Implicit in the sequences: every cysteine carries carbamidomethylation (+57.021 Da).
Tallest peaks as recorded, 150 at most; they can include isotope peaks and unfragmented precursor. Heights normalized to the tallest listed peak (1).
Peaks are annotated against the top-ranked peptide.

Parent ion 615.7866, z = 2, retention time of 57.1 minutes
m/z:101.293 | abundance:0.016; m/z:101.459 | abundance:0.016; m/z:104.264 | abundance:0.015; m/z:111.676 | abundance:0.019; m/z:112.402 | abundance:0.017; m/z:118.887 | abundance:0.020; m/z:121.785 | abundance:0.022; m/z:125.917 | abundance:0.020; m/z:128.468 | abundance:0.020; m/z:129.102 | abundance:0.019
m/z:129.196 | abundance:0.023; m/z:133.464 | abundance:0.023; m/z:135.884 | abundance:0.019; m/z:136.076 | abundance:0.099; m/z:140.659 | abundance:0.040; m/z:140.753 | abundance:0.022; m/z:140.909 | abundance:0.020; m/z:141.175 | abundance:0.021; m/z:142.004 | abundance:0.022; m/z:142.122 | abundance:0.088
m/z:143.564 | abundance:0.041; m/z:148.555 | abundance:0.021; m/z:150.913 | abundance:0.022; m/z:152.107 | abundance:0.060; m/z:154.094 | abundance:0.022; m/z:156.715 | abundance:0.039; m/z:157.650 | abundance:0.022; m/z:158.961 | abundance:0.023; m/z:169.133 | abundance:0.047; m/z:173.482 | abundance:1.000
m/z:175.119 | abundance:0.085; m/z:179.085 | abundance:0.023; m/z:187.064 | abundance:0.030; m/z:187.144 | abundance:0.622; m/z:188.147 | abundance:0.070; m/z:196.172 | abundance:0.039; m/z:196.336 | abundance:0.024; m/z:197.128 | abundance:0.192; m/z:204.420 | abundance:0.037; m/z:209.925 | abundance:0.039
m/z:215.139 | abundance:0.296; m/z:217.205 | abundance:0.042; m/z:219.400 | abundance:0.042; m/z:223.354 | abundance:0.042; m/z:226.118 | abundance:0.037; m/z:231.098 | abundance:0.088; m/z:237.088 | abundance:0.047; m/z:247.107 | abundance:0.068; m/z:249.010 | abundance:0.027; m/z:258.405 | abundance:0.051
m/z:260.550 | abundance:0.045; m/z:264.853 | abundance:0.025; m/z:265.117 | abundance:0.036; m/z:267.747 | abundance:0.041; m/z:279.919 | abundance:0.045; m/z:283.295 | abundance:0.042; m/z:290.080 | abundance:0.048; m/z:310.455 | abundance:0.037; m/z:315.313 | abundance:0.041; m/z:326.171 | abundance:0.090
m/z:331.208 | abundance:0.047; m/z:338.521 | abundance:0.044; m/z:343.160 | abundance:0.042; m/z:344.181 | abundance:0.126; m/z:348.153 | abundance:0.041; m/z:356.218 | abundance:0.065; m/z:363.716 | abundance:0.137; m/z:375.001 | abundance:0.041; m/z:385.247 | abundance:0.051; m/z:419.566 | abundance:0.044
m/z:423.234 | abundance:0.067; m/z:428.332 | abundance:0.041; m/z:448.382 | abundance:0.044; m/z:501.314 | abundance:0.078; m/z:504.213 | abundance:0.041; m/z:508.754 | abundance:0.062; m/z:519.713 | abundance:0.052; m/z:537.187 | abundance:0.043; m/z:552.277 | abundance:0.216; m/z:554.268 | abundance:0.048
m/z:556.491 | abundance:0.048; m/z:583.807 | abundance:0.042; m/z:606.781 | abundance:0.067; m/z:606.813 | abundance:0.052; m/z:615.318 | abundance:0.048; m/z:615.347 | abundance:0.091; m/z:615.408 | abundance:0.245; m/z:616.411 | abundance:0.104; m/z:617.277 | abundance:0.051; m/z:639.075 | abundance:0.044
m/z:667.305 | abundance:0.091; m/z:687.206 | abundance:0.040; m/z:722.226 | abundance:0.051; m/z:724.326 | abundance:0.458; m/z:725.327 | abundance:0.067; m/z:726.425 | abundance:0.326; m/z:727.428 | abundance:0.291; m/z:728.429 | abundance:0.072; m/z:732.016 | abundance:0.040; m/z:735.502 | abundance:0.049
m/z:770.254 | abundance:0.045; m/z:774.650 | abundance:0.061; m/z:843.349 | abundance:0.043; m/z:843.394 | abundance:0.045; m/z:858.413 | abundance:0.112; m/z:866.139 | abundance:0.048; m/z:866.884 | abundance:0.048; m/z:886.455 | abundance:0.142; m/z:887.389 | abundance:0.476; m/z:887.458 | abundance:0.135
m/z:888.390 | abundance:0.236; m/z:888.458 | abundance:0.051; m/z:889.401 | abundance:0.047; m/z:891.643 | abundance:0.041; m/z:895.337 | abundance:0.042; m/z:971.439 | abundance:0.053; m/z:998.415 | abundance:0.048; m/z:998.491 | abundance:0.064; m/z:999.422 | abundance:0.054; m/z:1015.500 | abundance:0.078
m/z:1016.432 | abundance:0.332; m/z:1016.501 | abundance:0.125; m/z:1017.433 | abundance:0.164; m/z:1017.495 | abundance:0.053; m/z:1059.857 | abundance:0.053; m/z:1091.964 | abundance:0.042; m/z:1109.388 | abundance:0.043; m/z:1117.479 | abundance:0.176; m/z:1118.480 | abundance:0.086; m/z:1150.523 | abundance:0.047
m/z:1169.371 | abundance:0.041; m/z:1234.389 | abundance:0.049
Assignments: 175.119 = y1+ +R, 423.234 = y3+ +FT, 552.277 = y4+ +E, 667.305 = y5+ +D, 724.326 = y6+ +G, 887.389 = y7+ +Y, 1016.432 = y8+ +E, 1117.479 = y9+ +T, 215.139 = b2+ +LT, 344.181 = b3+ +E, 998.415 = y8-H2O+, 197.128 = b2-H2O+, 326.171 = b3-H2O+, 187.144 = a2+, 606.781 = precursor-H2O++, 136.076 = Imm-Y, 188.147 = a2+ isotope, 725.327 = y6+ isotope, 888.390 = y7+ isotope, 889.401 = y7+ 2nd isotope, 999.422 = y8-H2O+ isotope, 1017.433 = y8+ isotope, 1118.480 = y9+ isotope
Top candidate: LTEYGDEFTR
Confidence: high, 99%
Modifications: none | Elemental formula: C54H79N13O20 | Share of listed intensity explained: 38% | Bonds covered: 8 of 9 | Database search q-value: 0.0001 | Observed mass: 1229.559 Da | Order taken from the database: F8-T9
Probable second peptide in the scan: TLECPQGIVGR [z=2] - 331.208 = y3+, 501.314 = y5+, 504.213 = b4+, 726.425 = y7+, 886.455 = y8+, 998.491 = b9+, 1015.500 = y9+

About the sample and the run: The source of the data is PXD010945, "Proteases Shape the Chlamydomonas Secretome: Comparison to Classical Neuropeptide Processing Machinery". Sampled organism(s): Chlamydomonas reinhardtii. Sample details: material: soluble secretome of mating gametes; extract: SDS-PAGE gel slice, tryptic digest. For digestion, trypsin was used. MS instrument: Orbitrap Fusion | fragmentation: HCD.